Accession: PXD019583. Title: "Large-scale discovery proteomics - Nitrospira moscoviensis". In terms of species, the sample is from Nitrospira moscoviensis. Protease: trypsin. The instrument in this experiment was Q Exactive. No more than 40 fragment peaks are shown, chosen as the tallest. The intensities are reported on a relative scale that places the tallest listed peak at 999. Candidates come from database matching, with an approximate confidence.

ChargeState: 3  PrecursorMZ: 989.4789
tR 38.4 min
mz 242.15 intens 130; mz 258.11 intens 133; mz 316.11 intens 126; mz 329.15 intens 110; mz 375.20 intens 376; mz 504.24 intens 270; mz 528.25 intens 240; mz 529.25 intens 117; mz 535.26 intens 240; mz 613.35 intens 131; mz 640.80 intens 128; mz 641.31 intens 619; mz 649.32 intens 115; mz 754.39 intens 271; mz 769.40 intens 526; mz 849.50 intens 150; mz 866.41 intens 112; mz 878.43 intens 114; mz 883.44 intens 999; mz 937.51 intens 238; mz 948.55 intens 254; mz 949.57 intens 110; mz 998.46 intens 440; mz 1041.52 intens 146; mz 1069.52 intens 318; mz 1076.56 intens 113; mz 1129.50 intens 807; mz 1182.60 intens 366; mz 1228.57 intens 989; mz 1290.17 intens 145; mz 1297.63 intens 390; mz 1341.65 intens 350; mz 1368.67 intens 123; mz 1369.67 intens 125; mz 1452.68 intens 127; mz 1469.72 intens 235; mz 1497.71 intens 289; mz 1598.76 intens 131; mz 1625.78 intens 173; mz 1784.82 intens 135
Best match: RDGQALQNWLDAEQIVMDEIHEARE (firm, 99%)
Modified residues: none | Chemical formula: C125H196N38O44S | Calculated monoisotopic mass: 2965.3988 Da | Share of listed intensity explained: 82% | Backbone bonds with an ion: 15 of 24 | Organism: Nitrospira moscoviensis | Observed mass: 2965.415 Da | Residues the ladder does not order: R1-A5, L6-Q7, D18-E19, I20-H21, A23-E25
Fragment matches: internal LQ (242.15), internal EQ (258.11), internal DAE (316.11), internal AEQ (329.15), y3 (375.20), y4 (504.24), b5 (528.25), b9++ (535.26), b11-NH3++ (640.80), b11++ (649.32), y6 (754.39), b7 (769.40), b8-NH3 (866.41), b8 (883.44), y8 (998.46), a9 (1041.52), b9 (1069.52), y9 (1129.50), b10 (1182.60), y10 (1228.57), b11 (1297.63), y11 (1341.65), b12 (1368.67), b12 isotope (1369.67), y12-NH3 (1452.68), y12 (1469.72), b13 (1497.71), y13 (1598.76), b14 (1625.78), y15 (1784.82)